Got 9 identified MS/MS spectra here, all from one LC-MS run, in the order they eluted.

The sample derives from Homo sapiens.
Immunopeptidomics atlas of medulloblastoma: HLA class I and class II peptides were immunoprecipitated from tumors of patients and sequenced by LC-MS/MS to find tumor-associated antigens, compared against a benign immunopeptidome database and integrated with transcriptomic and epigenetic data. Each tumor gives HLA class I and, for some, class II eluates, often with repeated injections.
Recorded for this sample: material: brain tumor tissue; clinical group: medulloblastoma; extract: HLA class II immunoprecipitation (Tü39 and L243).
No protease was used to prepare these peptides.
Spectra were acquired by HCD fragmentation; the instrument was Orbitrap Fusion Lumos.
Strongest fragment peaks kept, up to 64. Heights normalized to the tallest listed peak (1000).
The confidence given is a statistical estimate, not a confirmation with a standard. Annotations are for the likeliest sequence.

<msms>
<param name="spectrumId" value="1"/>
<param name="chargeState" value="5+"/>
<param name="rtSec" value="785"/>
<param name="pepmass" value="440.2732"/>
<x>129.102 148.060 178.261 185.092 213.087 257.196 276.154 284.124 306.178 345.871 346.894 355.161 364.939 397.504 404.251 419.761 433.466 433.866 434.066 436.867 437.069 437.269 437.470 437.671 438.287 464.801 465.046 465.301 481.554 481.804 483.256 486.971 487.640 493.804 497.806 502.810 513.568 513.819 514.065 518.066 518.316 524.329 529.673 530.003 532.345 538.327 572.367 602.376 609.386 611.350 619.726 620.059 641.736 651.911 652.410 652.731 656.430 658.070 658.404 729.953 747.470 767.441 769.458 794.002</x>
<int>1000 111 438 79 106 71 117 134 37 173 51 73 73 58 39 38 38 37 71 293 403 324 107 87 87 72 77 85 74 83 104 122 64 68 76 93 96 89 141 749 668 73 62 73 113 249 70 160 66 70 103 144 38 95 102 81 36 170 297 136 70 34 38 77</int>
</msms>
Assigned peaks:
148.060 → y1
276.154 → y2
404.251 → y3
532.345 → y4
747.470 → y6
438.287 → y7 2+
502.810 → y8 2+
538.327 → y9 2+
602.376 → y10 2+
651.911 → y11 2+
729.953 → y13 2+
486.971 → y13 3+
794.002 → y14 2+
529.673 → y14 3+
572.367 → y15 3+
619.726 → y17 3+
658.070 → y18 3+
483.256 → b5
611.350 → b6
306.178 → b6 2+
497.806 → b10 2+
769.458 → b15 2+
493.804 → y8-H2O 2+
436.867 → prec-NH3 5+
284.124 → PDA internal
355.161 → PDAA internal
437.069 → prec-NH3 5+ isotope
437.269 → prec-NH3 5+ 2nd isotope
437.470 → prec-NH3 5+ 3rd isotope
530.003 → y14 3+ isotope
620.059 → y17 3+ isotope
652.410 → y11 2+ isotope
658.404 → y18 3+ isotope
Suggested sequence: KPDAAKKGVVKAEKSKKKKE
Certainty: near certain, 99%
Molecular formula: C97H177N29O28
Precursor neutral mass: 2196.330 Da

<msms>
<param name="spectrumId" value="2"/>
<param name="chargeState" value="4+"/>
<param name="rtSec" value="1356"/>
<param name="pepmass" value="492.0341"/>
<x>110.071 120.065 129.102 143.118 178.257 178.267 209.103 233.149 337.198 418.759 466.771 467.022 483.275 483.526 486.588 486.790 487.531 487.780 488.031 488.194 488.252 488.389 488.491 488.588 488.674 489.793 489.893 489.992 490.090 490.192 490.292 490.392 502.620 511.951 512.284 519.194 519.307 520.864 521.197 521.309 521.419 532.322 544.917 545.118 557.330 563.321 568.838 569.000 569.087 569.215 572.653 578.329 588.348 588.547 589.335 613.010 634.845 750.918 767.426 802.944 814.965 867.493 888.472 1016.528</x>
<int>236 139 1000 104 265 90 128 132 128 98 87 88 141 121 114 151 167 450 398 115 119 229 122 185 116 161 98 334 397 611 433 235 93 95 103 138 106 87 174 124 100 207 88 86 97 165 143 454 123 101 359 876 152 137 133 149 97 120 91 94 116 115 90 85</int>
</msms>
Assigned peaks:
120.065 → y1
233.149 → y2
888.472 → y8
1016.528 → y9
750.918 → y14 2+
814.965 → y15 2+
589.335 → y16 3+
613.010 → y17 3+
337.198 → b3
418.759 → b8 2+
578.329 → b16 3+
519.307 → b5-NH3
487.531 → prec-H2O 4+
487.780 → prec-NH3 4+
110.071 → immonium H
488.031 → prec-NH3 4+ isotope
Suggested sequence: KAHKAATKIQASFRGHIT
Certainty: near certain, 99%
Molecular formula: C87H145N29O23
Precursor neutral mass: 1964.107 Da

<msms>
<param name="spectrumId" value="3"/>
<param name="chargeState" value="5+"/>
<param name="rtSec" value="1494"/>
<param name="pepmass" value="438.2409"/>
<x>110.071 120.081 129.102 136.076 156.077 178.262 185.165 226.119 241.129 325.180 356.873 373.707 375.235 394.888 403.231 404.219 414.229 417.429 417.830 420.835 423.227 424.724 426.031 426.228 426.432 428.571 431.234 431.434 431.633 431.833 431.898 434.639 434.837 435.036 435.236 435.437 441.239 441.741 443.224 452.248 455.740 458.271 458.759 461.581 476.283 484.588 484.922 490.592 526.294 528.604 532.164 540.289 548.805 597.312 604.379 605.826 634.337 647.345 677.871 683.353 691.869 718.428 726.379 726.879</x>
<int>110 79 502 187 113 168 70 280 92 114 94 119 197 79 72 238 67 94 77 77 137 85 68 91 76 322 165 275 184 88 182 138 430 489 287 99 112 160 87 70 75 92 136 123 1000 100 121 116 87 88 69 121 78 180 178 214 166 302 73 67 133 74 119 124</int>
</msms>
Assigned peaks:
375.235 → y3
476.283 → y4
604.379 → y5
718.428 → y6
403.231 → y7 2+
548.805 → b8 2+
605.826 → b9 2+
404.219 → b9 3+
691.869 → b11 2+
461.581 → b11 3+
490.592 → b12 3+
528.604 → b13 3+
458.271 → y4-H2O
458.759 → b7-NH3 2+
540.289 → b8-NH3 2+
597.312 → b9-NH3 2+
647.345 → b10-H2O 2+
683.353 → b11-NH3 2+
726.379 → b12-H2O 2+
434.639 → prec-H2O 5+
434.837 → prec-NH3 5+
136.076 → immonium Y
435.036 → prec-NH3 5+ isotope
435.236 → prec-NH3 5+ 2nd isotope
435.437 → prec-NH3 5+ 3rd isotope
726.879 → b12-H2O 2+ isotope
Suggested sequence: TYRRRLSYNTASNKTRLS
Certainty: very likely, 90%
Molecular formula: C92H155N33O29
Precursor neutral mass: 2186.168 Da

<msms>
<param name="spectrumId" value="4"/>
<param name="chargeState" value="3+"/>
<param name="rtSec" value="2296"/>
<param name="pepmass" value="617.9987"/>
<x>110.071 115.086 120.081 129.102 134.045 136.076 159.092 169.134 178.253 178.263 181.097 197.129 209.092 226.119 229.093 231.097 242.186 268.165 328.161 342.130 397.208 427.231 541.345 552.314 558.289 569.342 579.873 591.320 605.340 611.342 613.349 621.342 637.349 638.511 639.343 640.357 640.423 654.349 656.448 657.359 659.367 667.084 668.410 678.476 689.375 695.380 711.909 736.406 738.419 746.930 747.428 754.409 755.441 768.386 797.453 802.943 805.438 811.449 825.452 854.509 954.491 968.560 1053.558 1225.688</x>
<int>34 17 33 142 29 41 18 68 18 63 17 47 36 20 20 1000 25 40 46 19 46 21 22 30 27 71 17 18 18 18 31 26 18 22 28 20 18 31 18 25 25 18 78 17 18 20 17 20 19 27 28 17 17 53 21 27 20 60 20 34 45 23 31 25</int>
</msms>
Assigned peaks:
134.045 → y1
231.097 → y2
242.186 → b2
569.342 → b5
668.410 → b6
755.441 → b7
854.509 → b8
968.560 → b9
1225.688 → b11
613.349 → b11 2+
746.930 → b14 2+
811.449 → b15 2+
342.130 → y3-H2O
552.314 → b5-NH3
738.419 → b7-NH3
802.943 → b15-NH3 2+
541.345 → a5
169.134 → PV-CO internal
197.129 → PV internal
229.093 → NN internal
268.165 → PVA internal
328.161 → NNV internal
397.208 → EPVA internal
427.231 → NNVV internal
747.428 → b14 2+ isotope
Suggested sequence: LKNNVVSVNKEPVAEPD
Certainty: near certain, 98%
Molecular formula: C80H134N22O28
Precursor neutral mass: 1850.974 Da

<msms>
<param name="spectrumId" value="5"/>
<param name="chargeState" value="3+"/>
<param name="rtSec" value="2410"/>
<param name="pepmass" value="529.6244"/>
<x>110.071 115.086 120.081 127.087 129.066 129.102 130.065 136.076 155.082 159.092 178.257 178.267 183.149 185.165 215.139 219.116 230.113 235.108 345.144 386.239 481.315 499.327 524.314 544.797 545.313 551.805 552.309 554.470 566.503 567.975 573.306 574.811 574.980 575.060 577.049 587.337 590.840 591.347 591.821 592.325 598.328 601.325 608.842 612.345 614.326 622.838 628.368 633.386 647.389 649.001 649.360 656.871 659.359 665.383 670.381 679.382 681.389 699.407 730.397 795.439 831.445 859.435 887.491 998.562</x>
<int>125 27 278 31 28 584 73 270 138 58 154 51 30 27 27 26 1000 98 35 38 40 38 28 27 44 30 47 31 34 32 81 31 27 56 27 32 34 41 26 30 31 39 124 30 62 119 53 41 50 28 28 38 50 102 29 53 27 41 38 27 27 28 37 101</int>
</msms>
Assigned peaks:
230.113 → y3
601.325 → y12 2+
386.239 → b4
499.327 → b5
628.368 → b6
699.407 → b7
998.562 → b10
573.306 → b11 2+
622.838 → b12 2+
679.382 → b13 2+
481.315 → b5-H2O
681.389 → b7-H2O
795.439 → b8-H2O
614.326 → b12-NH3 2+
670.381 → b13-H2O 2+
129.102 → a2
127.087 → PG-CO internal
155.082 → PG internal
215.139 → TI internal
Suggested sequence: GVKTIEANGKM(+15.99)VIPGG
Certainty: near certain, 99%
Molecular formula: C68H119N19O22S
Precursor neutral mass: 1585.851 Da

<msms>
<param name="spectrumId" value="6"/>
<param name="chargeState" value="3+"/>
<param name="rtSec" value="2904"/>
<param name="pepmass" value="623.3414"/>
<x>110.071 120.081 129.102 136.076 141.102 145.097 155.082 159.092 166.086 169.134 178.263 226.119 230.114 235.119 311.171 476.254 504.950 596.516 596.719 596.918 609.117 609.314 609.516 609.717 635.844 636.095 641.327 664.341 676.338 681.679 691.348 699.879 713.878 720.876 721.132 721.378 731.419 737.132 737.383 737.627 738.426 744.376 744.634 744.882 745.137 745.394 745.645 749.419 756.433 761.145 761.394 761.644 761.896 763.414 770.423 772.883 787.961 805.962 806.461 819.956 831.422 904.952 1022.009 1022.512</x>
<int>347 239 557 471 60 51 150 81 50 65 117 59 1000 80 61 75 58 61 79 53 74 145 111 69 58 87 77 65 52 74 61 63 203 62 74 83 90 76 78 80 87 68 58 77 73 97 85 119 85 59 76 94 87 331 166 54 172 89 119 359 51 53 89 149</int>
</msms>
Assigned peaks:
230.114 → y3
745.394 → y7
311.171 → b4
713.878 → b14 2+
763.414 → b15 2+
819.956 → b16 2+
738.426 → y8-CH4SO
720.876 → y14-H2O 2+
721.378 → y14-NH3 2+
770.423 → y15-H2O 2+
169.134 → a2
Suggested sequence: VPGGVKTIEANGRM(+15.99)VIPGG
Certainty: very likely, 90%
Molecular formula: C80H138N24O25S
Precursor neutral mass: 1867.002 Da

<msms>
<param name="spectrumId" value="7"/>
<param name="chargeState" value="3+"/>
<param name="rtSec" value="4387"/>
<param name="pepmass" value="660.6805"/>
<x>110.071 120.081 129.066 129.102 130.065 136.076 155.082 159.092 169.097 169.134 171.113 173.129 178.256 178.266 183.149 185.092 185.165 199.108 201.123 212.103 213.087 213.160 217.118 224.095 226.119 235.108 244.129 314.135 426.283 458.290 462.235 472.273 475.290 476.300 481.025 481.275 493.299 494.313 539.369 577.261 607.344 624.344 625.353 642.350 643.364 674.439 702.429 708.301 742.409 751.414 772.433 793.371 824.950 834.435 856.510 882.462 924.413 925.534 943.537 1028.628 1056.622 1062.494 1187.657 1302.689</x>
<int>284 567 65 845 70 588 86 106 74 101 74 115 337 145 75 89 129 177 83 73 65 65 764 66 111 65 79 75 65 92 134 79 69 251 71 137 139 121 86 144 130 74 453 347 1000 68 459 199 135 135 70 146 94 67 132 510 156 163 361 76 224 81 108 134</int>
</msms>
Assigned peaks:
217.118 → y2
793.371 → y7
924.413 → y8
426.283 → b4
539.369 → b5
702.429 → b6
856.510 → b8
943.537 → b9
472.273 → b9 2+
1056.622 → b10
1187.657 → b11
1302.689 → b12
751.414 → b14 2+
824.950 → b15 2+
882.462 → b16 2+
199.108 → y2-H2O
314.135 → y3-H2O
925.534 → b9-H2O
742.409 → b14-H2O 2+
129.102 → a2
674.439 → a6
1028.628 → a10
155.082 → PG internal
173.129 → SL-CO internal
185.092 → DP-CO internal
185.165 → VL-CO internal
201.123 → SL internal
213.087 → DP internal
213.160 → VL internal
244.129 → DK internal
462.235 → DKAF internal
120.081 → immonium F
136.076 → immonium Y
Suggested sequence: GVLRIYPGSLMDKAFDPT
Certainty: near certain, 99%
Molecular formula: C90H142N22O26S
Precursor neutral mass: 1979.020 Da

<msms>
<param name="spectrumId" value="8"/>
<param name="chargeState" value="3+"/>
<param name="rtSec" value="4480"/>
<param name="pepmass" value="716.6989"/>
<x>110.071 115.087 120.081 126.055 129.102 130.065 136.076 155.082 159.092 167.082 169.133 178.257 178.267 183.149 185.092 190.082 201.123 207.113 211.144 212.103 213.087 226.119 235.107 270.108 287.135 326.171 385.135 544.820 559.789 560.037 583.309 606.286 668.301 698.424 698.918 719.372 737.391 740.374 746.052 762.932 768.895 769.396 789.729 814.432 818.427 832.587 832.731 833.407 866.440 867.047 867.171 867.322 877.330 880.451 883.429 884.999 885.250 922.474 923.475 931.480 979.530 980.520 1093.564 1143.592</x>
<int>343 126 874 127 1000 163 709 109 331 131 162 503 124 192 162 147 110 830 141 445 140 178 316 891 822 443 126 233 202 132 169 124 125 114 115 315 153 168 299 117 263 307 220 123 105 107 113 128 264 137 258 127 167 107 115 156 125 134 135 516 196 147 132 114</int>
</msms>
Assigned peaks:
190.082 → y2
287.135 → y3
235.107 → b2
606.286 → b5
719.372 → b6
866.440 → b7
979.530 → b8
1093.564 → b9
768.895 → b12 2+
931.480 → b15 2+
270.108 → y3-NH3
385.135 → y4-NH3
922.474 → b15-H2O 2+
207.113 → a2
326.171 → PLD internal
120.081 → immonium F
159.092 → immonium W
769.396 → b12 2+ isotope
Suggested sequence: SFENKIFLNWKEPLDPNG
Certainty: near certain, 99%
Molecular formula: C100H146N24O29
Precursor neutral mass: 2147.075 Da

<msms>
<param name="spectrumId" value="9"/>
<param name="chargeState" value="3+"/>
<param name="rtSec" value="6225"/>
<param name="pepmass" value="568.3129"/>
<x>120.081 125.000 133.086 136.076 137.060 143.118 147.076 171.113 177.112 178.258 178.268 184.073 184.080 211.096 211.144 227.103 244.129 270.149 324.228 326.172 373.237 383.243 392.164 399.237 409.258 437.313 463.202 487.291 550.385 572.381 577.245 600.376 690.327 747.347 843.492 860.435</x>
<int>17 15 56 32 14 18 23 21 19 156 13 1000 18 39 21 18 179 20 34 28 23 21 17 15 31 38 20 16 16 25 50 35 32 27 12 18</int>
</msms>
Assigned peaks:
147.076 → y1
244.129 → y2
843.492 → y7
171.113 → b2
747.347 → b7
860.435 → b8
227.103 → y2-NH3
143.118 → a2
120.081 → immonium F
136.076 → immonium Y
Suggested sequence: VAPFM(+15.99)ANIPLLLYPQ
Certainty: very likely, 90%
Molecular formula: C82H127N17O20S
Precursor neutral mass: 1701.917 Da